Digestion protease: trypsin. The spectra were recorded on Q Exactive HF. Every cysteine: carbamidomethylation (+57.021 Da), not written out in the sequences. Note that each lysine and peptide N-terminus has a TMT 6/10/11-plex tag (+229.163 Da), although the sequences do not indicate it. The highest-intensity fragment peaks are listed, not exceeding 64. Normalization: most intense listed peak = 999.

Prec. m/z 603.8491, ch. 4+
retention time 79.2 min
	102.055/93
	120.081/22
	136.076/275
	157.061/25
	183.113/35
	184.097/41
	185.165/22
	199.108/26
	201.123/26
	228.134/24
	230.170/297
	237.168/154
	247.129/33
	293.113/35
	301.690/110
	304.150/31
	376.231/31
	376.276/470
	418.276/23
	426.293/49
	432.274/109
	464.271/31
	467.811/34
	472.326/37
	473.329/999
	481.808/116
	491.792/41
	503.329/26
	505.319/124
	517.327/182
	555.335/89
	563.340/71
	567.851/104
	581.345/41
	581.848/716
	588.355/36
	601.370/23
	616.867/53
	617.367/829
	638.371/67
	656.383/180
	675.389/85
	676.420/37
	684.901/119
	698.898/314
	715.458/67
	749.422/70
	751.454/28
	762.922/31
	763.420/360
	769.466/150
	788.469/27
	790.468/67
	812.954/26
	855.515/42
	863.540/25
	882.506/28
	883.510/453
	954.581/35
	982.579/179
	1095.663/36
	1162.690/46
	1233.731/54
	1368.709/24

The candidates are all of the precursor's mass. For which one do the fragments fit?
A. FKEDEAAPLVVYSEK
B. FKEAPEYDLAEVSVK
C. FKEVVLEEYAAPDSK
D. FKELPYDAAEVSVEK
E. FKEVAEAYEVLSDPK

E (FKEVAEAYEVLSDPK). b and y ions that find a matching peak: 4 for A, 3 for B, 5 for C, 4 for D and 17 for E.

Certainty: almost certain, 99%
Annotation: 376.276 y1, 473.329 y2, 237.168 y2 2+, 588.355 y3, 675.389 y4, 788.469 y5, 863.540 b3, 432.274 b3 2+, 481.808 b4 2+, 517.327 b5 2+, 1162.690 b6, 581.848 b6 2+, 1233.731 b7, 617.367 b7 2+, 698.898 b8 2+, 763.420 b9 2+, 812.954 b10 2+, 183.113 int(LS-H2O), 201.123 int(LS), 293.113 int(YE), 102.055 imm. E, 120.081 imm. F, 136.076 imm. Y, 230.170 cleaved tag